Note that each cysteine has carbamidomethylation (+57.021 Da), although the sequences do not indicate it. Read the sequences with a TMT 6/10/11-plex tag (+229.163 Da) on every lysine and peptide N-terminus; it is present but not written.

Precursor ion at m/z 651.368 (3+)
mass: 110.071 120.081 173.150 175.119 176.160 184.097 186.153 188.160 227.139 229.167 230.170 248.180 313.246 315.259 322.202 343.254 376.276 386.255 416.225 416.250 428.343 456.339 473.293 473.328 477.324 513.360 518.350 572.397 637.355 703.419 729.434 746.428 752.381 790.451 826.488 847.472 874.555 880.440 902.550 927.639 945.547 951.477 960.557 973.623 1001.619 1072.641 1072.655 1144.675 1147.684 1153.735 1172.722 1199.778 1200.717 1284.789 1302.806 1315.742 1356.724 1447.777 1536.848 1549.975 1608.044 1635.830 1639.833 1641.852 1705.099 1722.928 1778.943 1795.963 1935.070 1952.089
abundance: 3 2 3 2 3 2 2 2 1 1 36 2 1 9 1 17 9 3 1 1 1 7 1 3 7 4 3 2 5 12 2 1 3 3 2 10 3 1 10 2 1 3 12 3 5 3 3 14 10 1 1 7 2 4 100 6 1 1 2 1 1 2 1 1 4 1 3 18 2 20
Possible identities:
1. WKEVAQDCTK (fairly confident, 90%)
Mods: only the fixed ones
Calculated monoisotopic mass: 1951.0806 Da
Share of listed intensity explained: 29%
Bond coverage: 8 of 9
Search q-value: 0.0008
Protein: Mitochondrial import receptor subunit TOM70 (TOMM70, O94826)
Location: 169-178
Measured neutral mass: 1951.082 Da
Marked peaks: {"whole tag": 230.170, "y1": 376.276, "b1": 416.250, "y2": 477.324, "y3": 637.355, "y4": 752.381, "a3": 874.555, "y5": 880.440, "b3": 902.550, "y6": 951.477, "a4": 973.623, "b4": 1001.619, "b5": 1072.655, "a6": 1172.722, "b6": 1200.717, "b7": 1315.742, "y9": 1536.848, "p": 1952.089}

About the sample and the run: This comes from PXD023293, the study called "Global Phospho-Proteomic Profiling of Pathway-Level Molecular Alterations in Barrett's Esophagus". Sample species: Homo sapiens. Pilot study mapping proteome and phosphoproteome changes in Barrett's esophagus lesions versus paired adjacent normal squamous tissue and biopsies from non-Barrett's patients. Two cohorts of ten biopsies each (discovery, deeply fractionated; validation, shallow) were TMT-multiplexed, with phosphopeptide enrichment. Sample conditions: material: esophageal biopsy; multiplexed: Barrett's esophagus, paired adjacent normal and non-Barrett's control biopsies. Enzyme: trypsin. Data acquired on Q Exactive HF-X. These are deconvoluted peaks, so an ion of higher charge, the precursor included, can appear at its 1+ m/z.